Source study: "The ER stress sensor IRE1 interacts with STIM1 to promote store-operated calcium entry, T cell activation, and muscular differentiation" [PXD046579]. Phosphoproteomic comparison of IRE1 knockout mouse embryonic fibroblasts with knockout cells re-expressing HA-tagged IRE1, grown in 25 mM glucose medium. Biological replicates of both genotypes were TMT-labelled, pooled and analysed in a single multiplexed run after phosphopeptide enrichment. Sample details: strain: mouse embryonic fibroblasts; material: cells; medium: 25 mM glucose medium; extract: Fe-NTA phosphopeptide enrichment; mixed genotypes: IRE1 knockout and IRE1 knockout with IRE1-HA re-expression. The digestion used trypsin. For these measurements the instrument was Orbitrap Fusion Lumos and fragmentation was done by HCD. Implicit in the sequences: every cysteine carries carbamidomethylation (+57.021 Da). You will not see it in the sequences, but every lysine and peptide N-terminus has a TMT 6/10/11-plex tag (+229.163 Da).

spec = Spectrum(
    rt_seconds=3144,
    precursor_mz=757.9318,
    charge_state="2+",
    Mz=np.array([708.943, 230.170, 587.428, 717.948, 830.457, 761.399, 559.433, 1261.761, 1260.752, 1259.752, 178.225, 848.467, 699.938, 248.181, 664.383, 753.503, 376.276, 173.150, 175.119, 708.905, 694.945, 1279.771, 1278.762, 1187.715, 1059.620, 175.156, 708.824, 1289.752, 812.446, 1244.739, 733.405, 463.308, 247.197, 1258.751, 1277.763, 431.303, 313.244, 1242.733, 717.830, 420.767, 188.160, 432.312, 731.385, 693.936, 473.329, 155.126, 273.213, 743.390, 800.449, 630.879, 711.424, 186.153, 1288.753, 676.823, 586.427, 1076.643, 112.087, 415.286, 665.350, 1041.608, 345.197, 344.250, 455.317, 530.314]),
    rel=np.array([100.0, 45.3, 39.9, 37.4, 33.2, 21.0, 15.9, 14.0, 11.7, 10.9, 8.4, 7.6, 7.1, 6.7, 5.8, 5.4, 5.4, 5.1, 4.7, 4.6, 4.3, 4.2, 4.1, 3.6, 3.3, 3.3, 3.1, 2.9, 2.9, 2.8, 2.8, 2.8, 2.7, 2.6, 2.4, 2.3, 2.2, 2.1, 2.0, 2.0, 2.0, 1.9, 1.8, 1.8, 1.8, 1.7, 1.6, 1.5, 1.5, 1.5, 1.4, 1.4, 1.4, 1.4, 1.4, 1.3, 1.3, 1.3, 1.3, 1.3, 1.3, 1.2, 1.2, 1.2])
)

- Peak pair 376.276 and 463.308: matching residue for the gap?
  It works out to 87.032, which fits serine (S) (residue mass 87.032).

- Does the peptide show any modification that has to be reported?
  Affirmative: phosphorylation on S3.

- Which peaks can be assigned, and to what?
    376.276 y(1)
  463.308 y(2)
  664.383 y(5)
  587.428 b(1)
  733.405 y(6)-H3PO4
  830.457 y(7)-H3PO4
  753.503 b(3)-H3PO4
  1041.608 b(7)-H3PO4
  559.433 a(1)
  708.943 parent-H3PO4²⁺
  230.170 cleaved tag

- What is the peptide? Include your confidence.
  KPS[+79.9663]GGSSK (99%)